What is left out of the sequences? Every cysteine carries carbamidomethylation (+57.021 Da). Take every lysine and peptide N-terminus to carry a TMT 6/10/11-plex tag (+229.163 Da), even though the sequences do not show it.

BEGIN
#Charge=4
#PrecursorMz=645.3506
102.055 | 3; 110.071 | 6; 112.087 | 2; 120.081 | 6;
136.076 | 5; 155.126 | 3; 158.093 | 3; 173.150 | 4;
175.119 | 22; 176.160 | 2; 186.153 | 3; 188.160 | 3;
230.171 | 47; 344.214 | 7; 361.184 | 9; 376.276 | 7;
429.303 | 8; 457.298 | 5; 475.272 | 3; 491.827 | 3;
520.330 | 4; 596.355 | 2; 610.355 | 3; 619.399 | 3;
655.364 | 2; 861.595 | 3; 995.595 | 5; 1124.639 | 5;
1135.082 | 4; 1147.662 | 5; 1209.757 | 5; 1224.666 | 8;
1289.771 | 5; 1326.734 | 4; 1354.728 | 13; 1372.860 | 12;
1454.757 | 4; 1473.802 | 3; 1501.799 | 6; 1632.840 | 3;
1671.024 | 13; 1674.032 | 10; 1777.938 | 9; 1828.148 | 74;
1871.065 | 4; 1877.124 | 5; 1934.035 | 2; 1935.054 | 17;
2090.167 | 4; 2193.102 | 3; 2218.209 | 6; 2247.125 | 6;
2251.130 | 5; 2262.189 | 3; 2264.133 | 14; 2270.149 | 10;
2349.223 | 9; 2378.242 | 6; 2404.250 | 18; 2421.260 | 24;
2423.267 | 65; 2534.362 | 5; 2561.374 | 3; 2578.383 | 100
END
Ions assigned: 102.055 is immonium E, 112.087 is immonium R-NH3, 120.081 is immonium F, 136.076 is immonium Y, 158.093 is y1-NH3, 175.119 is y1, 230.171 is intact tag, 361.184 is y3, 475.272 is b3, 995.595 is b5, 1124.639 is b6, 1224.666 is y8, 1326.734 is a8, 1354.728 is b8, 1454.757 is y10, 1473.802 is a9, 1501.799 is b9, 1632.840 is b10, 2218.209 is b13, 2262.189 is y15, 2578.383 is parent
Potential peptides:
* SGTYKETEFMVKEGER	0.99
Mods: only the fixed ones; Precursor mass error: +0.6 ppm; Bonds covered: 9 of 15; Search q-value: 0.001; Protein match: Ligand-dependent nuclear receptor-interacting factor 1 (LRIF1, Q5T3J3); Protein positions: 606-621; Taxon: Homo sapiens

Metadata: The sample was prepared from Homo sapiens. Protease: trypsin. Instrument: Q Exactive HF-X. Fragment peaks have been charge-reduced to 1+ wherever their charge could be determined.